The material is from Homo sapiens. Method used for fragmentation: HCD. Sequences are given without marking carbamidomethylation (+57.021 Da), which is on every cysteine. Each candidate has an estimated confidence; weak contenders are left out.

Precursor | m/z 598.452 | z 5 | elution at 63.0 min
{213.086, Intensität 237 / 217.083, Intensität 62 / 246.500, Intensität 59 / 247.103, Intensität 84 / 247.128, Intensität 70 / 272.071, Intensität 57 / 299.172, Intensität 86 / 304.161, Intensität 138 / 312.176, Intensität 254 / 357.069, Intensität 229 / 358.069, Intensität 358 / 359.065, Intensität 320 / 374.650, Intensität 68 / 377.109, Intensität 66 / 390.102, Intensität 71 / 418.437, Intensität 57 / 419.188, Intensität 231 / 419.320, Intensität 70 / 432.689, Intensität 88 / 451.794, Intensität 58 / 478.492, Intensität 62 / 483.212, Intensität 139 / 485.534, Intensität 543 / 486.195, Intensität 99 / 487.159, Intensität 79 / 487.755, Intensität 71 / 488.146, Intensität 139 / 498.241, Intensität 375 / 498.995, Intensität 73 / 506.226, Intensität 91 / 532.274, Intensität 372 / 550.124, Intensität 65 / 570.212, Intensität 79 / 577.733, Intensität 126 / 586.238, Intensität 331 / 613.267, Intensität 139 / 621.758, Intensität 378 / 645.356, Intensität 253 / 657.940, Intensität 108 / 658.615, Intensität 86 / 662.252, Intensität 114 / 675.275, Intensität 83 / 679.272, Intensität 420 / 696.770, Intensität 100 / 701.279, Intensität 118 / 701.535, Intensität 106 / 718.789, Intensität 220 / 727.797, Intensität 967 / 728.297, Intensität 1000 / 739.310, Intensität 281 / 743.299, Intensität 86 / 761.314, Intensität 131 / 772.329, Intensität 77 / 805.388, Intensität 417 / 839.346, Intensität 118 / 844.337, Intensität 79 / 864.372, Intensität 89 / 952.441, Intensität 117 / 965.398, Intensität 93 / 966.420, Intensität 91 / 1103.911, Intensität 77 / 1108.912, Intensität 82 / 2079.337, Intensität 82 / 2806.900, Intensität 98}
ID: GIQCTDVDECKEVPDACFNHN[+0.9840]GEHR
Est. probability: 0.90
Modifications: deamidation on N21
Formula: C120H182N38O46S3
Intensity explained: 45%
Protein's organism: Homo sapiens
Order not fixed by the main ion series: G1-Q3, C4-D6, V7-V13, N19-H20, G22-E23, H24-R25
Annotated peaks:
299.172,b3
312.176,y2
432.689,y7++
485.534,y12+++
498.241,y4
506.226,y8++
586.238,y9++
613.267,y5
621.758,y10++
675.275,b6
679.272,y11++
718.789,y12-H2O++
727.797,y12++
728.297,y12++ M+1
864.372,y7